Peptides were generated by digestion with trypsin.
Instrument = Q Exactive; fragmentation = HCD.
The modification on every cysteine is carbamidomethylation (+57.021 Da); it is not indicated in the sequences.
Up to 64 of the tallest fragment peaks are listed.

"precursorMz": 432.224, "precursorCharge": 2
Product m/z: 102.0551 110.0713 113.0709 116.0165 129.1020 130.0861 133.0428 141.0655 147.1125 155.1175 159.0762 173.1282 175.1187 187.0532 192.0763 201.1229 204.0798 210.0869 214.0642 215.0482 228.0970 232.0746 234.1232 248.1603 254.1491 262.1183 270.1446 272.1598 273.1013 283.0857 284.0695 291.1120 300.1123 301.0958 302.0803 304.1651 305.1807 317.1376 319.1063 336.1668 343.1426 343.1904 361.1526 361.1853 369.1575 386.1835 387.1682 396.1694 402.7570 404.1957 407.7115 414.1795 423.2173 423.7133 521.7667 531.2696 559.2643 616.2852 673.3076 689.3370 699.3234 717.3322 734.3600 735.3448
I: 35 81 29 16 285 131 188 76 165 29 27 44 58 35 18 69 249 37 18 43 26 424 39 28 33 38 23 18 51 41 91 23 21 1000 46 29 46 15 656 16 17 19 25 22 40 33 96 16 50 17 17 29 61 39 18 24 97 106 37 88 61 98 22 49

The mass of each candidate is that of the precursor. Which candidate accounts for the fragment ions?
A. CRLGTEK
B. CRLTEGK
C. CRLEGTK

C
A count of matched b and y ions gives 3 for A, 4 for B and 7 for C.

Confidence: 0.95
Peak identities: E immonium = 102.0551 | y1-H2O = 129.1020 | y1-NH3 = 130.0861 | a1 = 133.0428 | y1 = 147.1125 | y2 = 248.1603 | b2-NH3 = 300.1123 | y3 = 305.1807 | b2 = 317.1376 | parent-H2O^2 = 423.2173 | parent-NH3^2 = 423.7133 | a4 = 531.2696 | b4 = 559.2643 | b5 = 616.2852 | a6 = 689.3370 | b6-H2O = 699.3234 | b6 = 717.3322